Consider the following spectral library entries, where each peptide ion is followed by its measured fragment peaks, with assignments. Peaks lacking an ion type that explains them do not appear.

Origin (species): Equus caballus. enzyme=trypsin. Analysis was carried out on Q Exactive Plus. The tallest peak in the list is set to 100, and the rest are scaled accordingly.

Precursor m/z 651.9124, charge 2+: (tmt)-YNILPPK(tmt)
m=230.170;h=100 "whole tag"
m=376.275;h=46 "y1"
m=570.380;h=41 "y3"
m=507.276;h=22 "b2"
m=620.361;h=21 "b3"
m=473.328;h=18 "y2"
m=592.364;h=17 "a3"
m=393.233;h=14 "b1"
m=136.075;h=8 "immonium Y"
m=365.237;h=8 "a1"
m=683.461;h=8 "y4"
m=643.393;h=4 "precursor-NH3(2+)"
m=479.280;h=3 "a2"
Match probability: 99%